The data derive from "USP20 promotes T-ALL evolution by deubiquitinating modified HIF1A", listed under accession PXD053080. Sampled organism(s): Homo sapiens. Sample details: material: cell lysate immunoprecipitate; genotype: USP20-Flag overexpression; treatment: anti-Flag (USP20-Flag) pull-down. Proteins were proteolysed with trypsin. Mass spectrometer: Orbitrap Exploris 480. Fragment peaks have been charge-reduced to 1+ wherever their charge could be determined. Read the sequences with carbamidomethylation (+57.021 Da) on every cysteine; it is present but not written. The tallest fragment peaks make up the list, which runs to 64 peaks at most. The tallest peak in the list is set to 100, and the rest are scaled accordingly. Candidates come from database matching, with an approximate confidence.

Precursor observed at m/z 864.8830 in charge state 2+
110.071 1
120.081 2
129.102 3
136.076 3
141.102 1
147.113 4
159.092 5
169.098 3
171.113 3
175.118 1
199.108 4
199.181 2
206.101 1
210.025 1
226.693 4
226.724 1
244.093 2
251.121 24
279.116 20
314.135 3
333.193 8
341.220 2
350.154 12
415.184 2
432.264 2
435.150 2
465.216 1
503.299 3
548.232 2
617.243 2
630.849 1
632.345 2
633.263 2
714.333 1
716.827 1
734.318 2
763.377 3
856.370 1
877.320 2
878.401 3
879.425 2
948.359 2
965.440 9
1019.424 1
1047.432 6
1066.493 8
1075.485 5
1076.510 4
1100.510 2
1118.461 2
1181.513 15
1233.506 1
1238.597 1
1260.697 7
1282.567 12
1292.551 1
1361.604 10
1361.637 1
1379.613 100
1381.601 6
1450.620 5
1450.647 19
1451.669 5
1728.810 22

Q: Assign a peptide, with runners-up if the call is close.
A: MFAPTDTSDMEAVWK
Match confidence: 99%

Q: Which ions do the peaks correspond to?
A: immonium F 120.081, y1-18 129.102, int. AP-28 141.102, y1 147.113, immonium W 159.092, int. AP 169.098, int. AV 171.113, int. PT 199.108, a2 251.121, b2 279.116, int. PTD 314.135, y2 333.193, b3 350.154, int. PTDT 415.184, y3 432.264, y4 503.299, int. PTDTSD 617.243, y5 632.345, y11-17^2+ 633.263, y13-18^2+ 716.827, y6 763.377, prec-17^2+ 856.370, y7 878.401, y8 965.440, y9 1066.493, y10 1181.513, y11 1282.567, y12-18 1361.604, y12 1379.613, y13 1450.647

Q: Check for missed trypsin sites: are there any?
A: There are none.

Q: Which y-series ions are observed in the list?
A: y1, y2, y3, y4, y5, y6, y7, y8, y9, y10, y11, y12 and y13.

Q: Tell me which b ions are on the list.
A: b2 and b3.